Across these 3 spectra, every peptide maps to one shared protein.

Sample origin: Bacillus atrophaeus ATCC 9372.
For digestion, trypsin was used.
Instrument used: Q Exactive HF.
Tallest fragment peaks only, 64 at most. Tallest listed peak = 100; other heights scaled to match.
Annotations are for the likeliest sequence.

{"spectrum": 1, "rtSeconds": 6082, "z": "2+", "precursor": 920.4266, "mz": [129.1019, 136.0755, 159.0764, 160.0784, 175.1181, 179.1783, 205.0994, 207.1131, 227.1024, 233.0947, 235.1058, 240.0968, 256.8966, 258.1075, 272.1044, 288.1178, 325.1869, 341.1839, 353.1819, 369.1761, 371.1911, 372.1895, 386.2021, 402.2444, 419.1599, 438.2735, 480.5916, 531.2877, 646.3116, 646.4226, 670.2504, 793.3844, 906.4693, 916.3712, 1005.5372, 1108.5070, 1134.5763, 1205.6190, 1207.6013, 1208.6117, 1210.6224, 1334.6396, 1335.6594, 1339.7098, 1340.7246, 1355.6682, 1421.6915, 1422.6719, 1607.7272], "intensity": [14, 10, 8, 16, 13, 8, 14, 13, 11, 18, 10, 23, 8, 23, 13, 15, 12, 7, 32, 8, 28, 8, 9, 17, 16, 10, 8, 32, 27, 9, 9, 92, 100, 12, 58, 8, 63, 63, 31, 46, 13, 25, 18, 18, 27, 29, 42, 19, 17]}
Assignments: 175.1181: y1 +R; 402.2444: y3 +QV; 531.2877: y4 +E; 646.3116: y5 +D; 793.3844: y6 +F; 906.4693: y7 +I; 1005.5372: y8 +V; 1134.5763: y9 +E; 1205.6190: y10 +A; 1334.6396: y11 +E; 1421.6915: y12 +S; 1607.7272: y14 +GE; 233.0947: b2 +MT; 419.1599: b4 +GE; 272.1044: b3-18; 916.3712: b9-18; 205.0994: a2; 159.0764: int. TG; 240.0968: int. EQ-18; 258.1075: int. EQ; 288.1178: int. TGE
Putative IDs:
1. MTGESEAEVIFDEQVR, probability 99%

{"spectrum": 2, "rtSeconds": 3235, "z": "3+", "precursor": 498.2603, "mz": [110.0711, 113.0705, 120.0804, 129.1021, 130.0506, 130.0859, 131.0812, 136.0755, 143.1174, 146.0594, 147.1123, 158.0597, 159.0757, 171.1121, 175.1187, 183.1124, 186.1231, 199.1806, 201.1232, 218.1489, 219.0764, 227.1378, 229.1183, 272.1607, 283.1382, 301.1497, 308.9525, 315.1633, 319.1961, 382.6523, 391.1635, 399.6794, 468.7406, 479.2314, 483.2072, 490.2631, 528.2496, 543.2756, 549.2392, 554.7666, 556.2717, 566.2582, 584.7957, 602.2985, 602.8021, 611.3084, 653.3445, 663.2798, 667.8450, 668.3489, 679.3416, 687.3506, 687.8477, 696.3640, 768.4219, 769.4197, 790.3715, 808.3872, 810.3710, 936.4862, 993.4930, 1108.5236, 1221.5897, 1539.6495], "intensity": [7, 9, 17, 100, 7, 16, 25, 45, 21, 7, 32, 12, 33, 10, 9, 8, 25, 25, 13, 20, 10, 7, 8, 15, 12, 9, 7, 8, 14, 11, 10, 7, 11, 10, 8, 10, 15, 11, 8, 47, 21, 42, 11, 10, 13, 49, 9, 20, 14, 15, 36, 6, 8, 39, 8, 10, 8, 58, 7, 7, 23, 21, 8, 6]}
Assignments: 147.1123: y1 +K; 218.1489: y2 +A; 319.1961: y3 +T; 479.2314: y4 +C[+57.0215]; 566.2582: y5 +S; 679.3416: y6 +I; 808.3872: y7 +E; 936.4862: y8 +K; 468.7406: y8^2; 993.4930: y9 +G; 1108.5236: y10 +D; 554.7666: y10^2; 611.3084: y11^2 +L; 667.8450: y12^2 +I; 696.3640: y13^2 +G; 159.0757: b2 +TG; 272.1607: b3 +I; 129.1021: y1-18; 130.0859: y1-17; 201.1232: y2-17; 549.2392: y5-17; 790.3715: y7-18; 602.2985: y11-18^2; 602.8021: y11-17^2; 687.3506: y13-18^2; 687.8477: y13-17^2; 668.3489: b7-17; 131.0812: a2; 143.1174: int. GI-28; 171.1121: int. GI; 186.1231: int. GK; 229.1183: int. LD; 301.1497: int. DGK; 315.1633: int. GKE
Putative IDs:
1. TGILDGKEISC[+57.0215]TAK, probability 99%

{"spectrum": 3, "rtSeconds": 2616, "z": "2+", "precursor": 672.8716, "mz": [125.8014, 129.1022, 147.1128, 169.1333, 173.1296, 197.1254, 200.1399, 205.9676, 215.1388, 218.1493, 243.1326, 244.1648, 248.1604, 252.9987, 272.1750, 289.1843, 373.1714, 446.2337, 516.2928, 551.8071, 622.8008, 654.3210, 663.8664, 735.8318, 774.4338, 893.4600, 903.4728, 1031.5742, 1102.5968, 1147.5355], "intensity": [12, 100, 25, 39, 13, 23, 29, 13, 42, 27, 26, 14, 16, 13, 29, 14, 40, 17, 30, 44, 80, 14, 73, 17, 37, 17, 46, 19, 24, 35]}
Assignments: 147.1128: y1 +K; 218.1493: y2 +A; 289.1843: y3 +A; 774.4338: y8; 903.4728: y9 +E; 1031.5742: y10 +K; 516.2928: y10^2; 1102.5968: y11 +A; 551.8071: y11^2; 243.1326: b2 +EI; 129.1022: y1-18; 200.1399: y2-18; 215.1388: a2; 663.8664: prec-18^2
Putative IDs:
1. EIAKEAELATAAK, probability 99%

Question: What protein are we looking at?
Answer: tRNA-specific 2-thiouridylase MnmA (mnmA, A0ABM5LZ82).

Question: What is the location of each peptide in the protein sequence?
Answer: EIAKEAELATAAK (181-193), TGILDGKEISCTAK (294-307), MTGESEAEVIFDEQVR (321-336).

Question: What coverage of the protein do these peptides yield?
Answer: Together they cover 43 out of 371 residues (12%).